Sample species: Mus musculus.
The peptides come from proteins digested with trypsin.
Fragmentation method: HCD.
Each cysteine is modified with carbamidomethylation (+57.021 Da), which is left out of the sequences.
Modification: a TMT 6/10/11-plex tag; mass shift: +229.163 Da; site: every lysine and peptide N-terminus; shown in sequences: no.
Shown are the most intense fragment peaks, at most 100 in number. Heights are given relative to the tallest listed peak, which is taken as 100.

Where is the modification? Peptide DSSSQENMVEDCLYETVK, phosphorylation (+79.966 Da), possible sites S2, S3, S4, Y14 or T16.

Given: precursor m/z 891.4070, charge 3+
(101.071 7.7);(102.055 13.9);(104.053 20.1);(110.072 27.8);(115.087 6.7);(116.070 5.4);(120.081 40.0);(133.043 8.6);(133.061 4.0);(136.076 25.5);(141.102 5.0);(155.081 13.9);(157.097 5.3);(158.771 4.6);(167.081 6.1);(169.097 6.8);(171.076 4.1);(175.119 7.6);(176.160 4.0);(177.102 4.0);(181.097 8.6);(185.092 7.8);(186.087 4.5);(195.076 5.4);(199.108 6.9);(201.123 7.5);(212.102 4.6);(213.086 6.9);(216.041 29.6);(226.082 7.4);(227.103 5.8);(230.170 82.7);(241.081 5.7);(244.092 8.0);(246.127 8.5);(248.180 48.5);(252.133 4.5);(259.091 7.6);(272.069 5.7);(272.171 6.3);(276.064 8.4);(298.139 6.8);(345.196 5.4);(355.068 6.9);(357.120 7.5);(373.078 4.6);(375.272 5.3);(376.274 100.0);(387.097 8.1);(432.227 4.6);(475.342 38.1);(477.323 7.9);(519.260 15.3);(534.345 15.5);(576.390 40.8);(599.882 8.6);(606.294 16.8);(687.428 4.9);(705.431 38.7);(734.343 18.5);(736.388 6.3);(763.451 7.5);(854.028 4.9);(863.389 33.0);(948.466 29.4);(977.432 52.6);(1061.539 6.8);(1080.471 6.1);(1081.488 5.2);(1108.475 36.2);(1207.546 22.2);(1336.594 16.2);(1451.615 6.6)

The fragment evidence, y3 at 576.390 and y4 at 705.431, agrees with Y14 but not with T16. A fit to b6 at 863.389, b7 at 977.432 and b8 at 1108.475 is obtained with Y14 and not with S4. Placement on Y14 fits b6 at 863.389, b7 at 977.432 and b8 at 1108.475; placement on S3 does not. The peptide is DSSSQENMVEDCLY[+79.9663]ETVK, with the modification on Y14.

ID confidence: firm, 99%
Assigned peaks: y1 376.274 | intact tag 230.170 | b7 977.432 | y3 576.390 | y4 705.431 | y2 475.342 | b8 1108.475 | b6 863.389 | immonium Y(ph) 216.041 | y5 948.466 | immonium Y 136.076 | b9 1207.546 | immonium M 104.053 | b5 734.343 | b4 606.294 | b10 1336.594 | b3 519.260 | immonium E 102.055 | immonium C(cam) 133.043 | int DC 276.064 | int EN 244.092 | immonium Q 101.071 | int LY[+79.9663] 357.120 | int TV 201.123 | int EN-H2O 226.082 | int Y[+79.9663]E-H2O 355.068 | y6 1061.539 | b11 1451.615 | b1 345.196 | y4-H2O 687.428 | int Y[+79.9663]E 373.078 | b2 432.227